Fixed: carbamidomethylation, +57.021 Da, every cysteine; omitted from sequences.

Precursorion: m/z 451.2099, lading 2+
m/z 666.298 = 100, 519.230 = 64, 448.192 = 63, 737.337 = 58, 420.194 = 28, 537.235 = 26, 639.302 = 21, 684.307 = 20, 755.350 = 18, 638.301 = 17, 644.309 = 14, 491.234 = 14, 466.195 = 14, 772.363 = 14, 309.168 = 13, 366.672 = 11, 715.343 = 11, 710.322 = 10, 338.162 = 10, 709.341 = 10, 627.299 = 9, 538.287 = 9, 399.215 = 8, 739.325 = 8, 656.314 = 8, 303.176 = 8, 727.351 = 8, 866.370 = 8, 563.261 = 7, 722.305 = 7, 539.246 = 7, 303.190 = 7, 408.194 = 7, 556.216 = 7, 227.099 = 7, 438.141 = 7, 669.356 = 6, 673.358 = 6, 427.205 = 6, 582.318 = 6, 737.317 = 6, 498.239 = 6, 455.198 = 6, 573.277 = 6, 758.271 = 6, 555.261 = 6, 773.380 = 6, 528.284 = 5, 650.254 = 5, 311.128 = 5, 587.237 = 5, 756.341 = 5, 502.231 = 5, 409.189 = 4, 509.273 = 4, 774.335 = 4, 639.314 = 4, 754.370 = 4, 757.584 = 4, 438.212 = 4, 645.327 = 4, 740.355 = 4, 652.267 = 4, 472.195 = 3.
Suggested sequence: EGAAHAFAQ, high
PTMs: none | Calculated mass: 900.4090 Da | Precursor error: -4.1 ppm | Share of listed intensity explained: 56% | Bond coverage: 8 of 8 | Observed mass: 900.405 Da | Residues whose order the peaks leave open: none
Peak identities: 311.13 b4-H2O+ | 427.21 int AHAF | 448.19 b5-H2O+ | 466.20 b5+ | 519.23 b6-H2O+ | 537.24 b6+ | 573.28 y5+ | 627.30 y6-NH3+ | 644.31 y6+ | 656.31 a7+ | 666.30 b7-H2O+ | 684.31 b7+ | 715.34 y7+ | 727.35 a8+ | 737.34 b8-H2O+ | 755.35 b8+ | 772.36 y8+

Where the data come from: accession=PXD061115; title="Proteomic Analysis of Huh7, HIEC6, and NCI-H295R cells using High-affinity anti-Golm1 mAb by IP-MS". Taxon: Homo sapiens. Sample conditions: strain: NCI-H295R; treatment: control IgG pull-down; extract: immunoprecipitation. Protein digestion was performed with trypsin. These spectra were measured on Bruker Daltonics timsTOF series.